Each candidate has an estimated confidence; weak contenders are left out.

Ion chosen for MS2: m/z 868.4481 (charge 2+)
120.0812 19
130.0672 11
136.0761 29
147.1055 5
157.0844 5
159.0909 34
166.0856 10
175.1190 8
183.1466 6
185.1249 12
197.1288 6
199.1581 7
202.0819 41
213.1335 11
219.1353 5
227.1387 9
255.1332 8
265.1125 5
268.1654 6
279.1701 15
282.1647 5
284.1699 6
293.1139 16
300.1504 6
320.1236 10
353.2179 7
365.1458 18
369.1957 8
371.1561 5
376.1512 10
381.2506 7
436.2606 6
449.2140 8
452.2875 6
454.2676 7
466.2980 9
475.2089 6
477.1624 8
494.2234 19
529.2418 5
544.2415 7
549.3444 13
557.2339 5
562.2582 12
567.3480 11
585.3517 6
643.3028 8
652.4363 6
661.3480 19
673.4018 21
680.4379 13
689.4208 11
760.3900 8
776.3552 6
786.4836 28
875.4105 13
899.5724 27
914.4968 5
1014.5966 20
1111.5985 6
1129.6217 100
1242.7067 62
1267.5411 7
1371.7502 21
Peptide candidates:
1. SNYELN(+0.98)DILSQLGIR | 99%
Calculated monoisotopic mass: 1734.8788 Da
Explained intensity: 46%
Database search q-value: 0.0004
Assigned peaks:
120.0812 19 ?
130.0672 11 ?
136.0761 29 immonium Y
147.1055 5 ?
157.0844 5 ?
159.0909 34 ?
166.0856 10 ?
175.1190 8 y1
183.1466 6 ?
185.1249 12 ?
197.1288 6 ?
199.1581 7 ?
202.0819 41 b2
213.1335 11 ?
219.1353 5 ?
227.1387 9 ?
255.1332 8 ?
265.1125 5 ?
268.1654 6 ?
279.1701 15 ?
282.1647 5 ?
284.1699 6 ?
293.1139 16 internal-YE
300.1504 6 ?
320.1236 10 ?
353.2179 7 ?
365.1458 18 b3
369.1957 8 ?
371.1561 5 ?
376.1512 10 ?
381.2506 7 ?
436.2606 6 ?
449.2140 8 ?
452.2875 6 ?
454.2676 7 ?
466.2980 9 ?
475.2089 6 ?
477.1624 8 b4-NH3
494.2234 19 ?
529.2418 5 ?
544.2415 7 ?
549.3444 13 ?
557.2339 5 ?
562.2582 12 ?
567.3480 11 ?
585.3517 6 ?
643.3028 8 ?
652.4363 6 ?
661.3480 19 ?
673.4018 21 y6
680.4379 13 ?
689.4208 11 ?
760.3900 8 ?
776.3552 6 ?
786.4836 28 y7
875.4105 13 ?
899.5724 27 y8
914.4968 5 ?
1014.5966 20 y9
1111.5985 6 ?
1129.6217 100 y10
1242.7067 62 y11
1267.5411 7 ?
1371.7502 21 y12

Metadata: Enzyme used for proteolysis: trypsin.